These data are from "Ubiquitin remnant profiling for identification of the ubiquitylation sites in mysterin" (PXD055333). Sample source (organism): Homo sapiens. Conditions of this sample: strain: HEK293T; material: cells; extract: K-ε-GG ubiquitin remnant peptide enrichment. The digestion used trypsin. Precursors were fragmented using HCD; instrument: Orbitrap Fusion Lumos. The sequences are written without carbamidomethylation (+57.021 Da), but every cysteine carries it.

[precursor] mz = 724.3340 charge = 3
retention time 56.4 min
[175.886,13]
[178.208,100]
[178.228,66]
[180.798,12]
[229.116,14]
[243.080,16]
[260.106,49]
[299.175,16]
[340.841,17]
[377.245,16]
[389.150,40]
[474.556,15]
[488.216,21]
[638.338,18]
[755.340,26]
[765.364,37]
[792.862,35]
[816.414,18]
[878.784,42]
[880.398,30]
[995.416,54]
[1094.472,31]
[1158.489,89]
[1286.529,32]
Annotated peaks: 765.364 y6, 880.398 y7 +D, 995.416 y8 +D, 1158.489 y9 +Y, 1286.529 y10 +Q, 792.862 y13++ +ANL, 260.106 b2 +MQ, 389.150 b3 +E, 488.216 b4 +V, 243.080 b2-NH3, 755.340 b7-NH3
Peptide call: MQEVVANLQYDDGSGM(+15.99)K(+114.04)R
How sure: 0.99
Other possibilities: nothing close
PTMs: oxidation on M16 and a diglycine remnant of ubiquitin on K17; Theoretical neutral mass: 2169.9783 Da; Backbone bonds with an ion: 9 of 17; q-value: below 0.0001; Order not fixed by the main ion series: M1-Q2, A6-L8, G13-R18